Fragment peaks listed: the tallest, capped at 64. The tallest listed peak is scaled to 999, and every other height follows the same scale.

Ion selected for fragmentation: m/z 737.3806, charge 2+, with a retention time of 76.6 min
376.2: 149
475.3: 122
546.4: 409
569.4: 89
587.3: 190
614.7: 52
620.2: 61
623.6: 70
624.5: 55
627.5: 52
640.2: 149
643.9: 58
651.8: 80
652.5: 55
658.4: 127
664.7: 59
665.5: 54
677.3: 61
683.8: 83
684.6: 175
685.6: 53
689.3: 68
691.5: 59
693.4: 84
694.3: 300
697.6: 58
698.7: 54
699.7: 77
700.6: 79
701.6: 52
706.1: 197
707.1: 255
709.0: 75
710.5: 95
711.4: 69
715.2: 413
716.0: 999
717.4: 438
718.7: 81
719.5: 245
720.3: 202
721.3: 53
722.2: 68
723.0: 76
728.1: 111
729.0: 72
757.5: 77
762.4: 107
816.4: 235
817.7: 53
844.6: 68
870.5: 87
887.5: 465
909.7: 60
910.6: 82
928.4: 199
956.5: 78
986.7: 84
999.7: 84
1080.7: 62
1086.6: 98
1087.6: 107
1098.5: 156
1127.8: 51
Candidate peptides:
#1 GSLDDVAVK[Carbamyl]AVNDK - 0.90
PTMs: carbamylation on K9 | Precursor mass error: -0.3 ppm | Backbone bonds with an ion: 8 of 13 | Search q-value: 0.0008 | Protein: Oligopeptide-binding protein OppA (oppA, P24141) | Protein's organism: Bacillus subtilis | Neutral mass: 1472.747 Da
Peak identities: {"y3": 376.2, "y4": 475.3, "y5": 546.4, "b6-H2O": 569.4, "b6": 587.3, "b7": 658.4, "y13++": 709.0, "y6": 717.4, "b8": 757.5, "y7": 816.4, "y8-NH3": 870.5, "y8": 887.5, "b9-H2O": 910.6, "b9": 928.4, "y9": 986.7, "b10": 999.7, "b11": 1098.5}

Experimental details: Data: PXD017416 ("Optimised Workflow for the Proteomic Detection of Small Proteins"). Sampled organism(s): Bacillus subtilis subsp. subtilis str. 168. Experimental condition: strain: 168 trp+; material: cells; extract: Lys-C digest; method: LTQ Orbitrap Elite, CID. Fragmentation = CID. Fragment masses are of low resolution, good to about 0.5 m/z.